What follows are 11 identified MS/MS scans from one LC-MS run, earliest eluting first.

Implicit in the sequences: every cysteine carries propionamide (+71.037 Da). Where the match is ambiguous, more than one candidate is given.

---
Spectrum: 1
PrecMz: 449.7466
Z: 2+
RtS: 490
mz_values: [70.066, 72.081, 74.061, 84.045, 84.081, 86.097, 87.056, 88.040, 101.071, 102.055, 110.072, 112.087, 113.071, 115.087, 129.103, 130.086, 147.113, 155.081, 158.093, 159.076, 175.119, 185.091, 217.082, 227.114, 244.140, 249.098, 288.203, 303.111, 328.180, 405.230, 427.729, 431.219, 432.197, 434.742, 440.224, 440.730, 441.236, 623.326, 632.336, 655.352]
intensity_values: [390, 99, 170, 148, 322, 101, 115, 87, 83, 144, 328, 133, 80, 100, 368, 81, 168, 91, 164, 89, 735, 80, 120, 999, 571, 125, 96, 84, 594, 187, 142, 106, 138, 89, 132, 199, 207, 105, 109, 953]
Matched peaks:
| m/z | ion |
|---|---|
| 175.12 | y1 |
| 655.35 | y6 |
| 328.18 | y6 2+ |
| 244.14 | b2 |
| 623.33 | b6 |
| 158.09 | y1-NH3 |
| 227.11 | b2-NH3 |
| 441.24 | prec-NH3 2+ |
| 155.08 | int. PG |
| 70.07 | Imm-P |
| 74.06 | Imm-T |
| 84.05 | Imm-Q-NH3 |
| 101.07 | Imm-Q |
| 112.09 | Imm-R-NH3 |
Hits:
- SRPGPQTR, fairly confident

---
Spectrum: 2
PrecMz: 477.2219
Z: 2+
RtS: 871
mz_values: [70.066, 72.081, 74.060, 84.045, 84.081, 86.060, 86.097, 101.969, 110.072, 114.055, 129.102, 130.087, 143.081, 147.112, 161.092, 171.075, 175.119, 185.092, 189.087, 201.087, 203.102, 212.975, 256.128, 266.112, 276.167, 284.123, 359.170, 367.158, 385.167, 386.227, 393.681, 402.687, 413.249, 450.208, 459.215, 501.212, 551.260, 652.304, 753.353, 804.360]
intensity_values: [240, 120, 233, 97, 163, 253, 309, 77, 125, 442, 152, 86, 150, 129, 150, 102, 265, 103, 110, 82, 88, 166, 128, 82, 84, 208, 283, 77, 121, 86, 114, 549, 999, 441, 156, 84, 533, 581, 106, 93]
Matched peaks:
| m/z | ion |
|---|---|
| 175.12 | y1 |
| 276.17 | y2 |
| 450.21 | y3 |
| 551.26 | y4 |
| 652.30 | y5 |
| 753.35 | y6 |
| 114.06 | b1 |
| 201.09 | b2 |
| 284.12 | b3-H2O |
| 385.17 | b4-H2O |
| 86.06 | a1 |
| 74.06 | Imm-T |
Hits:
- (+42.01)-ASTTTCTR, confident

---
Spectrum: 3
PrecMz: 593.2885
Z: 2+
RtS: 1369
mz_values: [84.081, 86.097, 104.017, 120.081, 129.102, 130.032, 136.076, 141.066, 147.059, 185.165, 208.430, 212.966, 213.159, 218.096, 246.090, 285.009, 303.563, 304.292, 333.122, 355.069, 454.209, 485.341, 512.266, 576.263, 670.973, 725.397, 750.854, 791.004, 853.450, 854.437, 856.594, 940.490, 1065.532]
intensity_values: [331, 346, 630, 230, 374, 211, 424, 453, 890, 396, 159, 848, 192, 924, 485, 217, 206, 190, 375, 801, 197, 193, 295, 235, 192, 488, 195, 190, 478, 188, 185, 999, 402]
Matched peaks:
| m/z | ion |
|---|---|
| 512.27 | y5 |
| 725.40 | y7 |
| 853.45 | y9 |
| 940.49 | y10 |
| 246.09 | b2 |
| 333.12 | b3 |
| 454.21 | b10-H2O 2+ |
| 147.06 | a1 |
| 218.10 | a2 |
| 86.10 | Imm-L/I |
Hits:
- CASGAGRPPGEL, fairly confident

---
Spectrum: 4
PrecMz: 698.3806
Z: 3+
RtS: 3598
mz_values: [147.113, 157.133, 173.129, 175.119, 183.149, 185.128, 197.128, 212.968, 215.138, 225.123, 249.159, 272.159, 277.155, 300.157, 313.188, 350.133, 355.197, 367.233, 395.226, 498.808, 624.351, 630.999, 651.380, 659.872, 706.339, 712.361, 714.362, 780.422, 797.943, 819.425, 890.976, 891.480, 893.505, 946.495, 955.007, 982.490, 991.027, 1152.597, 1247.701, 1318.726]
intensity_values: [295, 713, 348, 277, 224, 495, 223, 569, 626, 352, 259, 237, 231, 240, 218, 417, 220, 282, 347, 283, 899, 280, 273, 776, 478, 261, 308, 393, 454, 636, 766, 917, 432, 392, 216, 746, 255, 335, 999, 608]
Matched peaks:
| m/z | ion |
|---|---|
| 175.12 | y1 |
| 651.38 | y5 |
| 780.42 | y6 |
| 893.51 | y7 |
| 1247.70 | y10 |
| 624.35 | y10 2+ |
| 1318.73 | y11 |
| 659.87 | y11 2+ |
| 797.94 | y13 2+ |
| 890.98 | y15 2+ |
| 955.01 | y16 2+ |
| 185.13 | b2 |
| 313.19 | b3 |
| 946.50 | y16-NH3 2+ |
| 157.13 | a2 |
| 249.16 | int. YI-CO |
| 277.16 | int. YI |
| 350.13 | int. GEY |
| 355.20 | int. PEK |
| 891.48 | y15 2+ isotope |
Hits:
- LAQGEYIAPEKIETVYIR, confident

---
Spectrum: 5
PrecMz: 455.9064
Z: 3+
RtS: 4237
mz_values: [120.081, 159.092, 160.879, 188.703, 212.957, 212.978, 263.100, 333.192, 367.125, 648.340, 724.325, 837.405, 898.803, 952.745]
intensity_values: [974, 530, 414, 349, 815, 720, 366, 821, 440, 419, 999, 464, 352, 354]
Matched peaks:
| m/z | ion |
|---|---|
| 333.19 | y2 |
| 724.33 | y5 |
| 837.41 | y6 |
| 263.10 | int. DF |
| 120.08 | Imm-F |
| 159.09 | Imm-W |
Hits:
- VTSQLIDFEWK, fairly confident

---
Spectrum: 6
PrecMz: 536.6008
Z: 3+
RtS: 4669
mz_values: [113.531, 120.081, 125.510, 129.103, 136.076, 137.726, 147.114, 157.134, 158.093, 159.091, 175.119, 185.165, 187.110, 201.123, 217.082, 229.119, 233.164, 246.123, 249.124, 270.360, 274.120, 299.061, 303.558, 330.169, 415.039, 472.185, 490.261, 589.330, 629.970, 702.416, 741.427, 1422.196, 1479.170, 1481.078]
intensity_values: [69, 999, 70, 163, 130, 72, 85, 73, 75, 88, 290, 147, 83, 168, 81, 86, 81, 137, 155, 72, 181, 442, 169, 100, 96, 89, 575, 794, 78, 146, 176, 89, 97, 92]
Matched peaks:
| m/z | ion |
|---|---|
| 175.12 | y1 |
| 490.26 | y4 |
| 589.33 | y5 |
| 702.42 | y6 |
| 274.12 | b2 |
| 158.09 | y1-NH3 |
| 472.19 | b4-H2O |
| 246.12 | a2 |
| 330.17 | int. TDL |
| 159.09 | Imm-W |
Hits:
- SWTDLESSIVSVER, fairly confident

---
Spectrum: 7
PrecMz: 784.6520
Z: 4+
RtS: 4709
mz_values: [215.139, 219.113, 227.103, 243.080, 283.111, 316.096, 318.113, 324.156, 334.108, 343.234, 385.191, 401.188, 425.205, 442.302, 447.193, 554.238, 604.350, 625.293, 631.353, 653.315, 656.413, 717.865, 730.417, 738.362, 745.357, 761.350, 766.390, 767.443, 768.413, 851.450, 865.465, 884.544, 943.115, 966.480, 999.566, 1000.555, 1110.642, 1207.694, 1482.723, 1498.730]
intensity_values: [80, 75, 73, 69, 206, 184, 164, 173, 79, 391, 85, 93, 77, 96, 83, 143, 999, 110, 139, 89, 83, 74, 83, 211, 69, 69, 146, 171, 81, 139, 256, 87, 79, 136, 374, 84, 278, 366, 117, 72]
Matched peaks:
| m/z | ion |
|---|---|
| 343.23 | y3 |
| 442.30 | y4 |
| 884.54 | y8 |
| 1110.64 | y10 |
| 1207.69 | y11 |
| 604.35 | y11 2+ |
| 334.11 | b3 |
| 447.19 | b4 |
| 631.35 | y12-NH3 2+ |
| 316.10 | b3-H2O |
| 227.10 | int. PE |
| 318.11 | int. DMA |
| 324.16 | int. PPE |
| 425.21 | int. PPET |
| 653.32 | int. PPETEV |
Hits:
- EM(+15.99)GLPPETEAILDKDMAAPPETEVIVPVK, fairly confident
- EMGLPPETEAILDKDM(+15.99)AAPPETEVIVPVK, doubtful
Localization is not certain.

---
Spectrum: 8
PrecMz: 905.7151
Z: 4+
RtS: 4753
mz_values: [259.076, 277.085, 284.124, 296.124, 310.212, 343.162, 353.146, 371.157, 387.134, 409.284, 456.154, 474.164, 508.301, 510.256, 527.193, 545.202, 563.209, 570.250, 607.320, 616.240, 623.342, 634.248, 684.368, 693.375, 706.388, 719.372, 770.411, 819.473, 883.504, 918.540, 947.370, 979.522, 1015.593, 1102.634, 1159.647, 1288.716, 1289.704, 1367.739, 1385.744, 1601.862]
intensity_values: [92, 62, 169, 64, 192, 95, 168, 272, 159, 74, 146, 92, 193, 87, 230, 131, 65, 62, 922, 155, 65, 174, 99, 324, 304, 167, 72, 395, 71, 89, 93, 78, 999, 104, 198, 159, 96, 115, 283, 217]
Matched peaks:
| m/z | ion |
|---|---|
| 607.32 | y5 |
| 706.39 | y6 |
| 819.47 | y7 |
| 918.54 | y8 |
| 1015.59 | y9 |
| 508.30 | y9 2+ |
| 1102.63 | y10 |
| 1159.65 | y11 |
| 1385.74 | y13 |
| 693.38 | y13 2+ |
| 1288.72 | y24 2+ |
| 277.09 | b2 |
| 563.21 | b5 |
| 634.25 | b6 |
| 947.37 | b9 |
| 1367.74 | y13-H2O |
| 684.37 | y13-H2O 2+ |
| 259.08 | b2-H2O |
| 387.13 | b3-H2O |
| 474.16 | b4-H2O |
| 545.20 | b5-H2O |
| 570.25 | b6-CH4SO |
| 616.24 | b6-H2O |
| 284.12 | int. PEG |
| 310.21 | int. PVL |
| 371.16 | int. PEGS |
| 409.28 | int. PVLV |
| 510.26 | int. PSEPV |
| 623.34 | int. PSEPVL |
Hits:
- EM(+15.99)QSAAPSEPVLFLKPSTAYAPEGSPVLVPAYTR, fairly confident

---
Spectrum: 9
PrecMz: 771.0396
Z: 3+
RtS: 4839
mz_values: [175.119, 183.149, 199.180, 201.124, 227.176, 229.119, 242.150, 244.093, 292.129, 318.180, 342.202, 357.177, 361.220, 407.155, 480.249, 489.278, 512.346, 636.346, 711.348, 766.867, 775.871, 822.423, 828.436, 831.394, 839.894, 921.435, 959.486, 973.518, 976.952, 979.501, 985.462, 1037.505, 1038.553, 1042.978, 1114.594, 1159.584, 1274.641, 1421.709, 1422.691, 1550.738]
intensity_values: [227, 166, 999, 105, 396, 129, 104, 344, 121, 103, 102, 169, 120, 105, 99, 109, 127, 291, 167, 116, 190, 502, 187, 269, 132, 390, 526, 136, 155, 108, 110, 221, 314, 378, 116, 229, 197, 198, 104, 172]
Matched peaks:
| m/z | ion |
|---|---|
| 175.12 | y1 |
| 361.22 | y3 |
| 489.28 | y4 |
| 636.35 | y5 |
| 822.42 | y6 |
| 959.49 | y7 |
| 480.25 | y7 2+ |
| 1274.64 | y10 |
| 1421.71 | y11 |
| 711.35 | y11 2+ |
| 1550.74 | y12 |
| 775.87 | y12 2+ |
| 839.89 | y13 2+ |
| 921.44 | y14 2+ |
| 985.46 | y15 2+ |
| 1042.98 | y16 2+ |
| 227.18 | b2 |
| 342.20 | b3 |
| 766.87 | y12-H2O 2+ |
| 831.39 | y13-NH3 2+ |
| 976.95 | y15-NH3 2+ |
| 199.18 | a2 |
| 201.12 | int. SL |
| 229.12 | int. LD |
| 244.09 | int. DQ |
| 292.13 | int. QY |
| 357.18 | int. LDQ |
| 407.16 | int. DQY |
Hits:
- LLDQYQEFDSLHWFQSVR, confident

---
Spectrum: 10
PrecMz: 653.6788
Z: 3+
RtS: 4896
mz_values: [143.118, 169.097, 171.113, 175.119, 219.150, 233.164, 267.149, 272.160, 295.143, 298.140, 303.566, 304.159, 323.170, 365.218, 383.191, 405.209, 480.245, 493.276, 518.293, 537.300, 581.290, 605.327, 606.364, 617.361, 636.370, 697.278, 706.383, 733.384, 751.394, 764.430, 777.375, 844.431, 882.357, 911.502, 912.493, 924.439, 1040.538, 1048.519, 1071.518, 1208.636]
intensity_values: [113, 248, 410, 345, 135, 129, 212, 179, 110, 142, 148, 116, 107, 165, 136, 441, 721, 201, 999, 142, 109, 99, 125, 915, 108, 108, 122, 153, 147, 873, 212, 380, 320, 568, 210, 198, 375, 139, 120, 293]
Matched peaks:
| m/z | ion |
|---|---|
| 175.12 | y1 |
| 304.16 | y2 |
| 405.21 | y3 |
| 518.29 | y4 |
| 617.36 | y5 |
| 764.43 | y6 |
| 911.50 | y7 |
| 1040.54 | y8 |
| 1208.64 | y10 |
| 844.43 | y15 2+ |
| 171.11 | b2 |
| 272.16 | b3 |
| 537.30 | b6 |
| 636.37 | b7 |
| 751.39 | b8 |
| 1048.52 | b11 |
| 733.38 | b8-H2O |
| 143.12 | a2 |
| 169.10 | int. PA |
| 267.15 | int. FF-CO |
| 295.14 | int. FF |
| 298.14 | int. PAE |
| 365.22 | int. PPAV |
| 383.19 | int. PAVD |
| 480.25 | int. PPAVD |
Hits:
- VATPPAVDPAEFFVLTER, confident

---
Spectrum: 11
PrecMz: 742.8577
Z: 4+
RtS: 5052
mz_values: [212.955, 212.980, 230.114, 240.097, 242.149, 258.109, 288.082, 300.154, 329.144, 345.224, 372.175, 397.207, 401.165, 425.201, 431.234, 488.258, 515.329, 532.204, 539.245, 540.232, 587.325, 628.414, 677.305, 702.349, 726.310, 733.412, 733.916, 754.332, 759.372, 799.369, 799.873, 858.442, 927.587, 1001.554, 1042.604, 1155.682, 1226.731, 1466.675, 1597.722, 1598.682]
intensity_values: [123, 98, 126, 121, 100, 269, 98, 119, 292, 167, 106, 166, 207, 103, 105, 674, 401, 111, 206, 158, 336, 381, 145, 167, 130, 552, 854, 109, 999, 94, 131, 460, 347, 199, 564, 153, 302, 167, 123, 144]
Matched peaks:
| m/z | ion |
|---|---|
| 431.23 | y4 |
| 488.26 | y5 |
| 587.33 | y6 |
| 702.35 | y7 |
| 759.37 | y8 |
| 858.44 | y9 |
| 677.31 | b13 2+ |
| 1466.68 | b14 |
| 1597.72 | b15 |
| 799.37 | b15 2+ |
| 288.08 | int. GDD |
| 300.15 | int. VEA |
| 329.14 | int. GDVG |
| 401.17 | int. IGDD |
| 799.87 | b15 2+ isotope |
Hits:
- SALQEMGVEAHEAIMIGDDIVGDVGGAQR, fairly confident

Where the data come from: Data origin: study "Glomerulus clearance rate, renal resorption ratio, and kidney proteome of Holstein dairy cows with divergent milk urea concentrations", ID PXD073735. The sample derives from Bos taurus. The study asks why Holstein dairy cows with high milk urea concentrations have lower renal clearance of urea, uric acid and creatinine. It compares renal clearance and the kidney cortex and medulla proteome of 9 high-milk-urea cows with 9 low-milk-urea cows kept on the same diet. Protease used: trypsin. Instrument = Q Exactive HF.